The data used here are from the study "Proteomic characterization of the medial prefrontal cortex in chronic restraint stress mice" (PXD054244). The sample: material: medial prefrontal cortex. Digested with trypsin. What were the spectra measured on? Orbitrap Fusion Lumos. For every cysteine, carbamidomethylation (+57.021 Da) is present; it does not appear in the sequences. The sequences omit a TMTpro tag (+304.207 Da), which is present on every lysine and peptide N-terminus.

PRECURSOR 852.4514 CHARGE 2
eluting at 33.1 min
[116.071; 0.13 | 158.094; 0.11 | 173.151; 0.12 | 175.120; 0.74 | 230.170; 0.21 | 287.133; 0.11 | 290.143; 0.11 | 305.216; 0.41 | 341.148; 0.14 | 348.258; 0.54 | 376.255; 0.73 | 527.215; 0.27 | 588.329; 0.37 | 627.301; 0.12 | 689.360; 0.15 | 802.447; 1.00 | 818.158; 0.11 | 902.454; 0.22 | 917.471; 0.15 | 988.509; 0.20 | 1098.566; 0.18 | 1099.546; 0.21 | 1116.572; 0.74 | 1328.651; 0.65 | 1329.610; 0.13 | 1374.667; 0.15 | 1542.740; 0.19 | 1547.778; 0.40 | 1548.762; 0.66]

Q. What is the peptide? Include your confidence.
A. APDQADLTGGALDR
ID confidence: near certain, 99%

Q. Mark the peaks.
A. y1 175.120, y2 290.143, y7 689.360, y8 802.447, y9 917.471, y10 988.509, y13 1328.651, b1 376.255, b3 588.329, b6 902.454, b8 1116.572, y1-NH3 158.094, b8-H2O 1098.566, b8-NH3 1099.546, a1 348.258, internal-PDQ 341.148, internal-PDQAD 527.215, whole tag 305.216

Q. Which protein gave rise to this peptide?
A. Inactive rhomboid protein 1 (Rhbdf1, Q6PIX5), residues 295 to 308.

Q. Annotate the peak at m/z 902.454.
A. The annotation at m/z 902.454 is b6, which stands for the first 6 residues (APDQAD), charge 1+.

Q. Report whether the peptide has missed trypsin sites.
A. No.